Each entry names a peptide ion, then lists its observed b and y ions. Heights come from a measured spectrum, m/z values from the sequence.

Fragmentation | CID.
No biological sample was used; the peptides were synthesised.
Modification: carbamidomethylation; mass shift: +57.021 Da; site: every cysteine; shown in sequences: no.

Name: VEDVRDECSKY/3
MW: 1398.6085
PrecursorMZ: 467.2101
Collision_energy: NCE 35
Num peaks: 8
182.08 10 y1
229.12 100 b2
344.15 30 b3
479.21 20 y7^2
528.74 110 y8^2
586.26 999 y9^2
609.77 20 b10^2
650.78 200 y10^2

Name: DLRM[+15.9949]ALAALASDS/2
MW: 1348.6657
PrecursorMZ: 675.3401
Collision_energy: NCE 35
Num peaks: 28
221.08 50 y2
229.12 20 b2
308.11 110 y3
379.15 300 y4
385.22 30 b3
394.21 10 b7^2
429.73 80 b8^2
486.27 420 b9^2
492.23 310 y5
521.79 889 b10^2
532.25 50 b4
561.28 90 y11^2
563.27 290 y6
565.31 500 b11^2
603.29 120 b5
617.83 100 y12^2
622.82 969 b12^2
634.30 330 y7
716.38 370 b6
747.39 70 y8
787.41 490 b7
818.43 40 y9
858.45 679 b8
965.46 60 y10
971.53 999 b9
1042.57 649 b10
1121.56 20 y11
1129.60 80 b11

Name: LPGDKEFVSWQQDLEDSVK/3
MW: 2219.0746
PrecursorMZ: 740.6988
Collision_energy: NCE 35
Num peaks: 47
211.14 10 b2
246.18 40 y2
256.15 20 b5^2
268.17 20 b3
289.15 10 y5^2
333.21 110 y3
345.69 30 y6^2
383.19 60 b4
394.20 20 b7^2
403.20 40 y7^2
443.74 90 b8^2
448.24 210 y4
467.23 70 y8^2
487.25 60 b9^2
511.29 60 b5
531.26 190 y9^2
577.28 290 y5
580.29 230 b10^2
624.30 470 y10^2
640.33 50 b6
644.32 390 b11^2
667.81 250 y11^2
690.37 340 y6
708.35 490 b12^2
717.35 100 y12^2
765.86 360 b13^2
787.40 130 b7
790.88 40 y13^2
805.39 749 y7
822.41 60 b14^2
855.40 30 y14^2
886.47 529 b8
919.45 80 y15^2
933.45 999 y8
944.44 250 b16^2
973.50 410 b9
976.97 50 y16^2
987.96 110 b17^2
1005.48 549 y17^2
1037.49 160 b18^2
1054.00 350 y18^2
1061.51 490 y9
1159.58 210 b10
1247.59 70 y10
1287.64 80 b11
1334.62 80 y11
1433.69 10 y12

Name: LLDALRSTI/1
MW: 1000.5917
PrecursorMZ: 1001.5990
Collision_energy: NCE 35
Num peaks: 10
413.24 40 b4
476.28 20 y4
526.32 30 b5
589.37 20 y5
660.40 999 y6
682.42 170 b6
769.46 30 b7
775.43 70 y7
870.50 160 b8
888.51 430 y8

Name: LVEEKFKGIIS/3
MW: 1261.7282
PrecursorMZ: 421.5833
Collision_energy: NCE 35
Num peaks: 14
213.16 280 b2
219.13 30 y2
332.71 10 y6^2
342.20 40 b3
461.27 90 y8^2
471.24 20 b4
517.33 330 y5
522.81 100 b9^2
525.80 679 y9^2
575.33 230 y10^2
579.35 999 b10^2
599.34 10 b5
664.40 10 y6
1044.61 10 b9

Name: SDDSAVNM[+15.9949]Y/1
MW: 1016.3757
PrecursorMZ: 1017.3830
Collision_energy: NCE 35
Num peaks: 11
329.12 120 y2
443.16 999 y3
476.16 60 b5
542.23 380 y4
575.23 250 b6
613.27 200 y5
689.27 230 b7
700.30 150 y6
815.32 110 y7
836.31 999 b8
930.35 20 y8

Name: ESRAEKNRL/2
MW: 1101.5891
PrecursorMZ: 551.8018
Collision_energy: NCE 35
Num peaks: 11
217.08 25 b2
365.71 25 y6^2
373.18 25 b3
402.25 25 y3
444.22 50 b4
486.25 400 b8^2
487.28 999 y8^2
530.34 175 y4
573.26 150 b5
701.36 25 b6
730.42 75 y6

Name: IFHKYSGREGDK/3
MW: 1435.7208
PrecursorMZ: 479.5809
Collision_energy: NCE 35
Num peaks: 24
147.11 47 y1
261.16 82 b2
262.14 24 y2
319.16 24 y3
331.17 24 y6^2
374.68 82 y7^2
388.71 35 b6^2
398.22 188 b3
417.22 635 b7^2
448.20 82 y4
456.21 212 y8^2
495.27 35 b8^2
520.26 294 y9^2
526.31 59 b4
559.79 71 b9^2
588.30 987 b10^2
604.30 71 y5
645.81 999 b11^2
661.33 35 y6
662.33 270 y11^2
689.38 12 b5
748.36 47 y7
911.42 141 y8
1039.52 24 y9

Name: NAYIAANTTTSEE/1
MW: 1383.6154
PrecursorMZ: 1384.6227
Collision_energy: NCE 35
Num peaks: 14
566.23 75 y5
604.31 60 b6
667.28 149 y6
718.35 328 b7
781.32 253 y7
819.40 432 b8
852.36 716 y8
920.45 343 b9
923.40 358 y9
1021.49 283 b10
1108.53 611 b11
1199.54 30 y11
1237.57 999 b12
1270.58 45 y12

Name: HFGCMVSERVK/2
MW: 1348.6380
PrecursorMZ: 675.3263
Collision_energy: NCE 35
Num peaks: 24
285.13 488 b2
342.16 24 b3
359.22 12 y6^2
402.28 107 y3
474.69 12 b8^2
502.19 48 b4
504.75 48 y8^2
531.32 59 y4
533.26 48 y9^2
552.74 250 b9^2
602.27 345 b10^2
606.80 642 y10^2
618.36 285 y5
633.23 107 b5
717.43 131 y6
732.30 143 b6
819.33 36 b7
848.47 119 y7
948.37 95 b8
1008.50 143 y8
1065.52 999 y9
1104.47 24 b9
1203.54 24 b10
1212.59 238 y10

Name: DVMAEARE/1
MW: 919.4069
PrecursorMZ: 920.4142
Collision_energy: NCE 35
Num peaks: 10
346.14 20 b3
375.20 180 y3
417.18 20 b4
504.24 10 y4
546.22 20 b5
575.28 20 y5
617.26 20 b6
706.32 30 y6
773.36 140 b7
805.39 999 y7

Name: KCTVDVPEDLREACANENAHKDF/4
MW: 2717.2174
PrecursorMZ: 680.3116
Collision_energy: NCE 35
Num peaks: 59
244.45 30 y6^3
273.64 20 y4^2
281.11 30 y2
289.13 30 b2
366.18 40 y6^2
409.21 80 y3
430.70 30 y7^2
487.72 20 y8^2
489.25 20 b4
505.25 10 b13^3
523.24 30 y9^2
546.27 100 y4
558.59 10 b14^3
558.93 999 y14^3
579.28 50 b10^2
582.27 10 b15^3
597.27 120 y15^3
604.28 240 b5
617.30 80 y5
620.29 20 b16^3
638.77 180 y11^2
640.28 60 y16^3
657.33 50 b11^2
663.30 80 b17^3
672.63 250 y17^3
701.31 30 b18^3
703.34 210 b6
705.66 410 y18^3
721.85 30 b12^2
724.99 80 b19^3
731.35 100 y6
744.00 30 y19^3
757.37 120 b13^2
770.68 90 b20^3
777.02 90 y20^3
781.34 20 y13^2
810.70 90 y21^3
813.38 130 b21^3
837.38 150 b14^2
851.72 110 b22^3
860.39 80 y7
864.05 480 y22^3
872.90 140 b15^2
895.40 60 y15^2
929.44 100 b8
959.92 40 y16^2
974.43 30 y8
994.45 50 b17^2
1008.45 619 y17^2
1044.47 250 b9
1045.47 150 y9
1051.47 10 b18^2
1057.98 70 y18^2
1086.99 50 b19^2
1115.50 190 y19^2
1155.52 20 b20^2
1157.55 20 b10
1165.03 110 y20^2
1205.50 20 y10

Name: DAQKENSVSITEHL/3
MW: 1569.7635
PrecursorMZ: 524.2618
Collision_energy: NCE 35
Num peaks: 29
187.07 30 b2
269.16 20 y2
306.67 40 y5^2
315.13 20 b3
350.19 150 y6^2
387.17 90 b7^2
398.20 90 y3
399.72 90 y7^2
436.71 460 b8^2
443.22 20 b4
480.23 380 b9^2
499.25 340 y4
500.26 160 y9^2
536.77 30 b10^2
564.78 10 y10^2
572.27 20 b5
587.29 110 b11^2
612.34 160 y5
628.83 50 y11^2
651.81 30 b12^2
686.31 100 b6
692.86 160 y12^2
699.37 999 y6
720.34 430 b13^2
728.38 30 y13^2
773.34 160 b7
798.44 30 y7
872.41 90 b8
959.44 20 b9